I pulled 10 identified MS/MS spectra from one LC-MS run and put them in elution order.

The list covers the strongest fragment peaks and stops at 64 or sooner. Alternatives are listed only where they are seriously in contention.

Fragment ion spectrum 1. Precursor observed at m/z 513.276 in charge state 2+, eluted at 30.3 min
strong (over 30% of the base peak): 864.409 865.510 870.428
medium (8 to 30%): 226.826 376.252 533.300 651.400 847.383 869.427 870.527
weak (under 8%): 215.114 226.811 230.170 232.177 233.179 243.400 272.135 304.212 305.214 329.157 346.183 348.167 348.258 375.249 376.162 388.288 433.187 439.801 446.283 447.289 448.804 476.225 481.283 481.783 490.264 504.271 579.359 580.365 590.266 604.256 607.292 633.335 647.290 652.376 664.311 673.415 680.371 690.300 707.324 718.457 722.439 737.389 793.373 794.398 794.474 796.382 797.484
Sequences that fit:
1. (+304.21)-GGGGFGGGR | very likely
Ions assigned: 215.114 = y2-NH3 | 272.135 = y3-NH3 | 305.214 = intact tag | 329.157 = y4-NH3 | 346.183 = y4 | 476.225 = y5-NH3 | 504.271 = parent-H2O^2+ | 533.300 = b4 | 590.266 = y7-NH3 | 607.292 = y7 | 647.290 = y8-NH3 | 652.376 = a5 | 664.311 = y8 | 680.371 = b5 | 737.389 = b6 | 794.398 = b7

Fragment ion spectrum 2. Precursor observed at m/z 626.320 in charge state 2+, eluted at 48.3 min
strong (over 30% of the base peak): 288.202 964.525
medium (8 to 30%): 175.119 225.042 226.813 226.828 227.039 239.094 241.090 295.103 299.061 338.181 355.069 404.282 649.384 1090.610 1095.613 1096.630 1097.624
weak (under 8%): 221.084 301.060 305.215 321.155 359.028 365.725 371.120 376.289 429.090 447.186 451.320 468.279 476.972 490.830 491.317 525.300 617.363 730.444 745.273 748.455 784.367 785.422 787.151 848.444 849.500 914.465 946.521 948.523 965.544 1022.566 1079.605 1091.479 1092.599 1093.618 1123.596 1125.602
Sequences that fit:
1. (+304.21)-YGPYEYR | very likely
From protein: PilZ domain-containing protein (Bd1482, Q6MMY7)
Ions assigned: 175.119 = y1 | 305.215 = intact tag | 321.155 = y2-NH3 | 338.181 = y2 | 468.279 = b1 | 525.300 = b2 | 784.367 = y6 | 785.422 = b4 | 914.465 = b5
Probable co-eluting peptide: (+304.21)-VSGTVTDIR, 2+, precursor 626.36. Ions: 288.202 = y2 | 491.317 = b2 | 649.384 = b4 | 748.455 = b5 | 848.444 = y8 | 849.500 = b6 | 964.525 = b7

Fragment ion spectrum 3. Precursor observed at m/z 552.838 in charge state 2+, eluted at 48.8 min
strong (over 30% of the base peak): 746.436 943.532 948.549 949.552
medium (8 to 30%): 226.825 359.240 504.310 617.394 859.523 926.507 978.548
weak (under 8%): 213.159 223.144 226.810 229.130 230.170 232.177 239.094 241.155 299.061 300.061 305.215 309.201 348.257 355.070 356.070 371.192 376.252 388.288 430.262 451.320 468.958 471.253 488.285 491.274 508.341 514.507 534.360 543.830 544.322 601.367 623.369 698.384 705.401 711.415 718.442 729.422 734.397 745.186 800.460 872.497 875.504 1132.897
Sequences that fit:
1. (+304.21)-AQLEIAR | near certain
From protein: TatD related DNase (tatD, Q6MP26)
Ions assigned: 229.130 = y2-NH3 | 305.215 = intact tag | 348.257 = a1 | 359.240 = y3 | 371.192 = int(QLE) | 376.252 = b1 | 471.253 = y4-NH3 | 488.285 = y4 | 504.310 = b2 | 543.830 = parent-H2O^2+ | 544.322 = parent-NH3^2+ | 601.367 = y5 | 617.394 = b3 | 711.415 = y6-H2O | 718.442 = a4 | 729.422 = y6 | 746.436 = b4 | 859.523 = b5

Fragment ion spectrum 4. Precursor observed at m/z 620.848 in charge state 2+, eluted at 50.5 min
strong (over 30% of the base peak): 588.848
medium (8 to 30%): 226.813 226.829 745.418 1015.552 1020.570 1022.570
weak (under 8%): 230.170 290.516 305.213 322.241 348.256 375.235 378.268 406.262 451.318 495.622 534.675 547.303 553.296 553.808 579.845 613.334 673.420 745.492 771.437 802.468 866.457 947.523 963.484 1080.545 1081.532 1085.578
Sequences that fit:
1. (+304.21)-TM(+15.99)LAESLR | very likely
From protein: Twitching motility protein (pilT, Q6MGS0)
Ions assigned: 305.213 = intact tag | 375.235 = y3 | 378.268 = a1 | 406.262 = b1 | 553.296 = b2 | 588.848 = parent-CH4SO^2+ | 673.420 = b4-CH4SO | 771.437 = y7-CH4SO | 802.468 = b5-CH4SO | 866.457 = b5

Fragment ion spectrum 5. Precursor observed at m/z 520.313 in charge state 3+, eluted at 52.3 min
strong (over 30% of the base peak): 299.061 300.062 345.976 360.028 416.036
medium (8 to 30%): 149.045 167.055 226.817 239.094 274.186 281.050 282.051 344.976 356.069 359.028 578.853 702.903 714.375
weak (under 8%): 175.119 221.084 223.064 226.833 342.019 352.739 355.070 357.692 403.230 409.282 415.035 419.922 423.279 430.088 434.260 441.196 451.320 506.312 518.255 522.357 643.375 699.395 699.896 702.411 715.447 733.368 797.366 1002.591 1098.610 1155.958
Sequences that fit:
1. (+304.21)-RAVTIPVDEVR | very likely
From protein: Putative flp pilus assembly protein CpaB (CpaB, Q6MRH1)
Ions assigned: 175.119 = y1 | 274.186 = y2 | 357.692 = y6^2+ | 403.230 = y3 | 423.279 = b5^2+ | 518.255 = y4 | 578.853 = b8^2+ | 643.375 = b9^2+ | 714.375 = y6 | 715.447 = b4-NH3 | 1098.610 = y10

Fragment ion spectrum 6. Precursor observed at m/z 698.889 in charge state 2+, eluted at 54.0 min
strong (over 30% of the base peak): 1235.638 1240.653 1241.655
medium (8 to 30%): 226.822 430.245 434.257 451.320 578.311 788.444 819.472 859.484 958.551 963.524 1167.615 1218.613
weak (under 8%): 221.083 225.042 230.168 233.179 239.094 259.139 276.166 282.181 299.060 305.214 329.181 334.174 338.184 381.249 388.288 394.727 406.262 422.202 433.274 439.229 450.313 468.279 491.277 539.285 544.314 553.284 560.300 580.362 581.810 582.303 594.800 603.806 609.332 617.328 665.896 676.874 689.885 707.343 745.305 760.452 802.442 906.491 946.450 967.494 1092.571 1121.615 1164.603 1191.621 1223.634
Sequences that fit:
1. (+304.21)-EGSPIAVYTR | near certain
From protein: Ferrochelatase (hemH, Q6MHT3)
Ions assigned: 259.139 = y2-NH3 | 276.166 = y2 | 282.181 = int(PIA) | 305.214 = intact tag | 334.174 = int(AVY) | 381.249 = int(PIAV) | 406.262 = a1 | 422.202 = y3-NH3 | 434.257 = b1 | 439.229 = y3 | 491.277 = b2 | 544.314 = int(PIAVY) | 560.300 = b3-H2O | 578.311 = b3 | 609.332 = y5 | 689.885 = parent-H2O^2+ | 760.452 = a5 | 788.444 = b5 | 802.442 = y7-NH3 | 819.472 = y7 | 859.484 = b6 | 958.551 = b7 | 963.524 = y9 | 1121.615 = b8

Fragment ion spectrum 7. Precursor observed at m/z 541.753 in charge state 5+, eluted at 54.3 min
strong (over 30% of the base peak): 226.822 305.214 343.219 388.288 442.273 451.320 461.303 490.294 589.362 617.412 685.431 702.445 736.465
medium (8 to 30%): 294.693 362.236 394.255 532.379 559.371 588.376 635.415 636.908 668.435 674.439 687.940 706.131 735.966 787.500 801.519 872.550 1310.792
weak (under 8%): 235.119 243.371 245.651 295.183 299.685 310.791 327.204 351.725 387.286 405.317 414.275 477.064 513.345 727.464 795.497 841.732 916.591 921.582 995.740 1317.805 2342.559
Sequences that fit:
1. (+304.21)-GQVLVK(+304.21)PGTVK(+304.21)PHK(+304.21) | near certain
From protein: Elongation factor Tu (tuf, Q6MJ00)
Ions assigned: 235.119 = int(PH) | 294.693 = y2^2+ | 305.214 = intact tag | 343.219 = y3^2+ | 362.236 = b1 | 451.320 = y1 | 490.294 = b2 | 532.379 = int(VK(+304.21)) | 559.371 = y4^2+ | 588.376 = y2 | 589.362 = b3 | 617.412 = b6^2+ | 635.415 = y9^3+ | 668.435 = y10^3+ | 685.431 = y3 | 687.940 = y7^2+ | 702.445 = b4 | 706.131 = y11^3+ | 727.464 = y8-H2O^2+ | 735.966 = b9-H2O^2+ | 736.465 = y8^2+ | 787.500 = int(PGTVK(+304.21)) | 801.519 = b5

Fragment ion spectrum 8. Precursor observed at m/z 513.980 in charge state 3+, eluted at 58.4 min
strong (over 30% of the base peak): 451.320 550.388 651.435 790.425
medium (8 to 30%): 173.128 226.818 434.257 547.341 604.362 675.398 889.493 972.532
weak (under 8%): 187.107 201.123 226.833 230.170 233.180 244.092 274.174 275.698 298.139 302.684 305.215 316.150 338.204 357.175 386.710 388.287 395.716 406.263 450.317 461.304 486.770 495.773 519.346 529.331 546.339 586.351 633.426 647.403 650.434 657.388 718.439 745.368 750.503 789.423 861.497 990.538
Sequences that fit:
1. (+304.21)-EIGADVTVK(+304.21) | near certain
From protein: Elongation factor Ts (tsf, P61331)
Ions assigned: 173.128 = int(VT-CO) | 201.123 = int(VT) | 244.092 = int(GAD) | 275.698 = y2^2+ | 298.139 = int(DVT-H2O) | 305.215 = intact tag | 316.150 = int(DVT) | 357.175 = int(IGAD) | 406.263 = a1 | 434.257 = b1 | 451.320 = y1 | 519.346 = a2 | 529.331 = b2-H2O | 547.341 = b2 | 550.388 = y2 | 586.351 = b3-H2O | 604.362 = b3 | 633.426 = y3-H2O | 647.403 = a4 | 651.435 = y3 | 657.388 = b4-H2O | 675.398 = b4 | 750.503 = y4 | 790.425 = b5 | 861.497 = a6 | 889.493 = b6 | 972.532 = b7-H2O | 990.538 = b7

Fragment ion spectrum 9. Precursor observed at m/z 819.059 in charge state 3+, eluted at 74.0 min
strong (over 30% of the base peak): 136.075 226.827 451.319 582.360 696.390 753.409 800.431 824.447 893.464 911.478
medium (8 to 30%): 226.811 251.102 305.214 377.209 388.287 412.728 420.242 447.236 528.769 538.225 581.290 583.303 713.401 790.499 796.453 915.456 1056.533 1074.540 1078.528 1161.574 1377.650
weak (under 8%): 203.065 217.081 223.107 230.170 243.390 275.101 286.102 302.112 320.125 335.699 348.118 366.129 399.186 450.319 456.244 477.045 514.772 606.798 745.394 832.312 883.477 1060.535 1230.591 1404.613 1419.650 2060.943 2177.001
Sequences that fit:
1. (+304.21)-DYLGASYSSEYDSMMK(+304.21) | near certain
From protein: TolB protein (Bd0632, Q6MQ52)
Ions assigned: 136.075 = Y immonium | 203.065 = int(DS) | 217.081 = int(SE) | 223.107 = int(SY-CO) | 251.102 = int(SY) | 305.214 = intact tag | 348.118 = int(YDS-H2O) | 366.129 = int(YDS) | 420.242 = b1 | 451.319 = y1 | 582.360 = y2 | 583.303 = b2 | 696.390 = b3 | 713.401 = y3 | 753.409 = b4 | 796.453 = a5 | 800.431 = y4 | 824.447 = b5 | 883.477 = a6 | 893.464 = b6-H2O | 911.478 = b6 | 915.456 = y5 | 1056.533 = b7-H2O | 1074.540 = b7 | 1078.528 = y6 | 1161.574 = b8 | 1230.591 = b9-H2O | 1377.650 = b10

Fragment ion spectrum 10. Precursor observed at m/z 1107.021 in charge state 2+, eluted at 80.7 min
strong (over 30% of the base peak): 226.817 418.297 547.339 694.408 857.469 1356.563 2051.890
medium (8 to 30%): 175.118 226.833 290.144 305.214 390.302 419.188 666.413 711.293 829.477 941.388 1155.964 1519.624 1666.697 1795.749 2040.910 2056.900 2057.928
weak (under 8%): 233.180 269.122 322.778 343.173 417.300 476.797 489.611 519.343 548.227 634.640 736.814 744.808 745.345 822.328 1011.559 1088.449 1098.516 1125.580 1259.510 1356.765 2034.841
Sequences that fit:
1. (+304.21)-IEFYPGNFTEYEEDR | near certain
From protein: Energy-dependent translational throttle protein EttA (ettA, Q6MNC7)
Ions assigned: 175.118 = y1 | 269.122 = int(PGN) | 290.144 = y2 | 305.214 = intact tag | 390.302 = a1 | 418.297 = b1 | 419.188 = y3 | 519.343 = a2 | 547.339 = b2 | 548.227 = y4 | 666.413 = a3 | 694.408 = b3 | 711.293 = y5 | 822.328 = y6-H2O | 829.477 = a4 | 857.469 = b4 | 941.388 = y7 | 1088.449 = y8 | 1125.580 = b7 | 1259.510 = y10 | 1356.563 = y11 | 1519.624 = y12 | 1666.697 = y13 | 1795.749 = y14

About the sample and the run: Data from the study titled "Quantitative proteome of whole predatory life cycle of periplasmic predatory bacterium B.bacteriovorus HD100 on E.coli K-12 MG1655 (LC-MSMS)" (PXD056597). The material is from Bdellovibrio bacteriovorus HD100. Recorded for this sample: strain: HD100 and K-12 MG1655; material: cell pellet; genotype: wild type; medium: Ca/HEPES buffer. enzyme=trypsin. Source instrument: Orbitrap Fusion Lumos.